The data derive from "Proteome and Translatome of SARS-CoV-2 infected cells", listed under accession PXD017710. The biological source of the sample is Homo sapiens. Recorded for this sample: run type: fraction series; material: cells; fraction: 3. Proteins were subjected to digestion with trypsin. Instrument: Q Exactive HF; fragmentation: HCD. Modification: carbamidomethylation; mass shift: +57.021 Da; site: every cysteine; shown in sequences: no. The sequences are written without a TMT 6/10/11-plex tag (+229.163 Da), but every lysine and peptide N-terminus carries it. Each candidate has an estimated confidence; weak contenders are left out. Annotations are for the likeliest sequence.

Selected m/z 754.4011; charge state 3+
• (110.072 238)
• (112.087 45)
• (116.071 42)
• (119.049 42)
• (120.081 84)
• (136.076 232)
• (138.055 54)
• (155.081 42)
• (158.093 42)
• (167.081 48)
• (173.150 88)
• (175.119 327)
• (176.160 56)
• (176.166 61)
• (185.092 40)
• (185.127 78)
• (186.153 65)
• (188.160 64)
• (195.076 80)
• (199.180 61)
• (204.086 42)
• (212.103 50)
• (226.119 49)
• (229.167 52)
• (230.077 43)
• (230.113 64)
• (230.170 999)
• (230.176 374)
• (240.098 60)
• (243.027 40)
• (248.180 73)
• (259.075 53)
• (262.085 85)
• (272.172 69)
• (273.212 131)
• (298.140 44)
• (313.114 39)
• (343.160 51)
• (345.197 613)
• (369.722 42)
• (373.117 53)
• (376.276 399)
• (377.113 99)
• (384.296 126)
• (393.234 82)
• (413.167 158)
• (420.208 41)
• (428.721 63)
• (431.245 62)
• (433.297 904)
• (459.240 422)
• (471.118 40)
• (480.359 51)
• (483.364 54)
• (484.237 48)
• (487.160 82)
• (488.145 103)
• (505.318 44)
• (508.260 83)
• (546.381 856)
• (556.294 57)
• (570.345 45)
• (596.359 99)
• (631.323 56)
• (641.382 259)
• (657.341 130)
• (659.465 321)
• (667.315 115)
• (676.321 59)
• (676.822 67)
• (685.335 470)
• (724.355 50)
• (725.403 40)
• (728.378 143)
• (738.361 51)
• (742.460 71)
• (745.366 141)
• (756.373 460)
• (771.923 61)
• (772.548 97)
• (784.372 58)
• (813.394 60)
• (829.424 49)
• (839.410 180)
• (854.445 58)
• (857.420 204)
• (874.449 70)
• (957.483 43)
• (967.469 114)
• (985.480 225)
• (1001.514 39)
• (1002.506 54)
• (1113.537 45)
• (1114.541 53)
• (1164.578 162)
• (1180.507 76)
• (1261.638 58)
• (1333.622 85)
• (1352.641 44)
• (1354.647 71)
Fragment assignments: 212.10: internal NP, 230.08: internal ND, 230.11: internal TQ, 230.17: whole tag, 262.09: internal M(+15.99)N, 298.14: internal PEA, 343.16: internal NDL, 345.20: b1+, 376.28: y1+, 377.11: internal M(+15.99)ND, 431.25: a2+, 433.30: y2+, 459.24: b2+, 546.38: y3+, 556.29: b3+, 657.34: a4+, 659.47: y4+, 685.34: b4+, 728.38: a5+, 738.36: b5-H2O+, 756.37: b5+, 772.55: y5+, 829.42: a6+, 839.41: b6-H2O+, 857.42: b6+, 957.48: a7+, 967.47: b7-H2O+, 985.48: b7+, 1113.54: b8+, 1114.54: b8+ 13C
Best hit: DNPEATQQM(+15.99)NDLIIGK (0.99)
PTMs: oxidation on M9
Formula: C90[13C]8H163N23[15N]2O33S
Mass error: +1.8 ppm
Explained intensity: 56%
Bond coverage: 13 of 15
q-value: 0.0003